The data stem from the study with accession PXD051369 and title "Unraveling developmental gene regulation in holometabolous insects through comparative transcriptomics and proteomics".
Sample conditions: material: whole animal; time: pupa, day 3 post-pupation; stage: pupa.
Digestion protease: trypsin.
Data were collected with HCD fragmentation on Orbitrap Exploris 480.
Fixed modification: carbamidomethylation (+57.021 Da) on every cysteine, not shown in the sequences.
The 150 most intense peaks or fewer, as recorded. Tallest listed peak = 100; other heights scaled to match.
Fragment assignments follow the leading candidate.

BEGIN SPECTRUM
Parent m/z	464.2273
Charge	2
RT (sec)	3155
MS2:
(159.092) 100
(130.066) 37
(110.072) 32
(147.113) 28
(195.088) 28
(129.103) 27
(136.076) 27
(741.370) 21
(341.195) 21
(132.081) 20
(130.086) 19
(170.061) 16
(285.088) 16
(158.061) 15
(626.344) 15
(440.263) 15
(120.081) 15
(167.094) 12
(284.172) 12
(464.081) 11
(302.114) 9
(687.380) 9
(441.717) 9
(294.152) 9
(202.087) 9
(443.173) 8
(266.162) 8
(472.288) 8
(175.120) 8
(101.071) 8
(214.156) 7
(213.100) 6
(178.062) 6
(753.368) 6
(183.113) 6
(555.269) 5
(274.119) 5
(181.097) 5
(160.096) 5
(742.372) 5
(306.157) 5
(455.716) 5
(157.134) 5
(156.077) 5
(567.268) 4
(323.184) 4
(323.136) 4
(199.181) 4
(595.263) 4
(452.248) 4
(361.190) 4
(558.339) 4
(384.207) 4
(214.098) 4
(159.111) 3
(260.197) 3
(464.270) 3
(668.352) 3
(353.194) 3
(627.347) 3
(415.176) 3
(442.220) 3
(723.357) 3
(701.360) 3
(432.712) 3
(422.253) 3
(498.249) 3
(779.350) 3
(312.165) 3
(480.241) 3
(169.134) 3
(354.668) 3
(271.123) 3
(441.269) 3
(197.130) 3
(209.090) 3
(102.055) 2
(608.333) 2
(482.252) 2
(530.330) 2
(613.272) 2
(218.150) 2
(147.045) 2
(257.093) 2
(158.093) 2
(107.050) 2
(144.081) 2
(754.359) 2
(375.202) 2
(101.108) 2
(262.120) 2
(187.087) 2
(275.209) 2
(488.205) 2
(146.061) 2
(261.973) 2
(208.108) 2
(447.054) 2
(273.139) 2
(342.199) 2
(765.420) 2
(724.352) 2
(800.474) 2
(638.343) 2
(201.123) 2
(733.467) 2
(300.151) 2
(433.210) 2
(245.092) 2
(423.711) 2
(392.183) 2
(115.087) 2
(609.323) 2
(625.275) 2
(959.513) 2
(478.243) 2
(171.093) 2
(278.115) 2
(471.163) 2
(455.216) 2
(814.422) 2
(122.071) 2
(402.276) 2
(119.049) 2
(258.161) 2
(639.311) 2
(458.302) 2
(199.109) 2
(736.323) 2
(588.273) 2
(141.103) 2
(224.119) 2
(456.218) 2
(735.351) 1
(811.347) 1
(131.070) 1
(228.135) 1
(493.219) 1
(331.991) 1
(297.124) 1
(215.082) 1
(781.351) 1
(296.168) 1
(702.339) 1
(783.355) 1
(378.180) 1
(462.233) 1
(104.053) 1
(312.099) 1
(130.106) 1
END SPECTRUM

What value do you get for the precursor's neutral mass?
M = (m/z − 1.00728) × 2 = 926.440 Da.

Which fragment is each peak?
147.113 y1 +K, 284.172 y2 +H, 341.195 y3 +G, 440.263 y4 +V, 626.344 y5 +W, 741.370 y6 +D, 302.114 b2 +WD, 781.351 b6, 129.103 y1-H2O, 130.086 y1-NH3, 266.162 y2-H2O, 323.184 y3-H2O, 422.253 y4-H2O, 723.357 y6-H2O, 274.119 a2, 455.716 p-NH3++, 101.108 immonium K, 110.072 immonium H, 159.092 immonium W, 130.106 y1-H2O isotope, 160.096 immonium W isotope, 342.199 y3 isotope, 441.269 y4 isotope, 456.218 p-NH3++ isotope, 627.347 y5 isotope, 742.372 y6 isotope

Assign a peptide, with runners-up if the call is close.
WDWVGHK 99%

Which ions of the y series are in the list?
y1, y2, y3, y4, y5 and y6.